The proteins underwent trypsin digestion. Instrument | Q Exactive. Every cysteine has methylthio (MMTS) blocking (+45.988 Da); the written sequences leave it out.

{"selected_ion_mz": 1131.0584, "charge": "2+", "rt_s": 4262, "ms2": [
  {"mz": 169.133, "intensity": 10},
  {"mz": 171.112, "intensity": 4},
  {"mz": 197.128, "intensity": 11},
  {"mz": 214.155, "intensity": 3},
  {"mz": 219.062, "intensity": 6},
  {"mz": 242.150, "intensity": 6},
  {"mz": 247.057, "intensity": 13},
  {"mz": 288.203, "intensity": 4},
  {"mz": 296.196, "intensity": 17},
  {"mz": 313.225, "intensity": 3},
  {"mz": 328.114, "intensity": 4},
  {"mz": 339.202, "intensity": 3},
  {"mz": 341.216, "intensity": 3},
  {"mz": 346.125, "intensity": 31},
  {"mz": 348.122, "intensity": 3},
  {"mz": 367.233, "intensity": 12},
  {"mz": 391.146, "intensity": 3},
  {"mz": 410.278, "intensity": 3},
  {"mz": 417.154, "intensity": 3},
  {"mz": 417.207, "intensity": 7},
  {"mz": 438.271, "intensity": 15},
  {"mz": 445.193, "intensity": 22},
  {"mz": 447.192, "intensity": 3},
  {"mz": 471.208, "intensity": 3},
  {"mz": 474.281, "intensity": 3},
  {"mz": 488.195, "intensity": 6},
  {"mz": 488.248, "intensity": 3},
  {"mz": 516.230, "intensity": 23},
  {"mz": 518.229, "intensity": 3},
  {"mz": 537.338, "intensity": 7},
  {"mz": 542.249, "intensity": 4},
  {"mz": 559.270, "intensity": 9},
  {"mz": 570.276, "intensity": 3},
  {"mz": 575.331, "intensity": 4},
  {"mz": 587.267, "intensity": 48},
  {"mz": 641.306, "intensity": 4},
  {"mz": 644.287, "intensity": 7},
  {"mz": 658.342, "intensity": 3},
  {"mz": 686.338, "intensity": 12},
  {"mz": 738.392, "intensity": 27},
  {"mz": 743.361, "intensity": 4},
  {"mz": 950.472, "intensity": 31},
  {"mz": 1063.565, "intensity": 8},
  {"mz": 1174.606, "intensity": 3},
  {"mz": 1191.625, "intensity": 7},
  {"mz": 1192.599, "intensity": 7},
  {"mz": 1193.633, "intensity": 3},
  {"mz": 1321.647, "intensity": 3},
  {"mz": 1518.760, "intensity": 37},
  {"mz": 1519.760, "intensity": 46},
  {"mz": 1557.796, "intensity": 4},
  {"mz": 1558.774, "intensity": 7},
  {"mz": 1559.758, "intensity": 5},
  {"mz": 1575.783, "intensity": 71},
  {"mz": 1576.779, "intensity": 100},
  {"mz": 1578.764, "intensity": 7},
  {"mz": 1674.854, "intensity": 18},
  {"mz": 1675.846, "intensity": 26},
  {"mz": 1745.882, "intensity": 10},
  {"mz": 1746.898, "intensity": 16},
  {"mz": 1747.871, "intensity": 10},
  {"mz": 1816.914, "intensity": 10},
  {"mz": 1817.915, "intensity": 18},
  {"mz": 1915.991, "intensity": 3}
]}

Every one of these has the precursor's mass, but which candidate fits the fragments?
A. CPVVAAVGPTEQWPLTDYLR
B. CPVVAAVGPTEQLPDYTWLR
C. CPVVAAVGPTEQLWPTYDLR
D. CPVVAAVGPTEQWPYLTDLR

B. Matched b and y ions: 16 for A, 20 for B, 17 for C and 16 for D.

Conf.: near certain, 99%
Explained peaks: internal-PV-CO 169.13 | internal-VA 171.11 | internal-PV 197.13 | internal-QL-CO 214.16 | a2 219.06 | internal-QL 242.15 | b2 247.06 | y2 288.20 | internal-PVV 296.20 | b3-H2O 328.11 | internal-QLP 339.20 | internal-VVAA 341.22 | b3 346.13 | internal-PVVA 367.23 | internal-PVVAA 438.27 | b4 445.19 | y3 474.28 | b5 516.23 | internal-PVVAAV 537.34 | a6 559.27 | y4 575.33 | b6 587.27 | a7 658.34 | b7 686.34 | y5 738.39 | b8 743.36 | y7 950.47 | y8 1063.57 | y9 1191.63 | y12 1518.76 | y12 isotope 1519.76 | y13 1575.78 | y13 isotope 1576.78 | y14 1674.85 | y14 isotope 1675.85 | y15 1745.88 | y15 isotope 1746.90 | y16 1816.91 | y16 isotope 1817.92 | y17 1915.99